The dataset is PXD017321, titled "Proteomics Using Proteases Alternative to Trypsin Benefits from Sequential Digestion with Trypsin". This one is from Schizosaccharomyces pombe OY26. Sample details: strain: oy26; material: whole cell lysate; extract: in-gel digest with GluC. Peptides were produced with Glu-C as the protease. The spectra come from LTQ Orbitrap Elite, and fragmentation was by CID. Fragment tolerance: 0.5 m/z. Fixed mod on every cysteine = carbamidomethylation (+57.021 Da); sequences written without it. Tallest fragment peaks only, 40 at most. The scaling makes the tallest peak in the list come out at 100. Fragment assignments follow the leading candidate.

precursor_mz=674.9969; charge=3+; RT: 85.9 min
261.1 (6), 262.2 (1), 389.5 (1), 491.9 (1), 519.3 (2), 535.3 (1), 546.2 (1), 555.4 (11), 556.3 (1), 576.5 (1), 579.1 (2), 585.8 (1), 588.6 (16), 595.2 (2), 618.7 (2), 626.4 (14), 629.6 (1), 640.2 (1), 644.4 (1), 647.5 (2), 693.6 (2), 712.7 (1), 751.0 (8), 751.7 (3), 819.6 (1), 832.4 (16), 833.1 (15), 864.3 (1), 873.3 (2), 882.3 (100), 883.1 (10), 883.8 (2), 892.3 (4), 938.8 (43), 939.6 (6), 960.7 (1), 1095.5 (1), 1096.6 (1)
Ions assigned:
* 261.1 = y2
* 555.4 = b5 or b15^3+
* 588.6 = b16^3+
* 626.4 = b17^3+
* 693.6 = b13^2+
* 751.0 = b14^2+
* 832.4 = b15^2+
* 882.3 = b16^2+
* 938.8 = b17^2+
Hits: {"RDPADIKWSTSGADYVIE": "99%"}
Molecular formula: C89H135N23O31
Calculated monoisotopic mass: 2021.9694 Da
Matched intensity: 75%
Bonds covered: 5 of 17
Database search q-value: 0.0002
Protein match: Glyceraldehyde-3-phosphate dehydrogenase 1 (tdh1, P78958)
Protein positions: 80-97
Species: Schizosaccharomyces pombe
Order taken from the database: R1-A13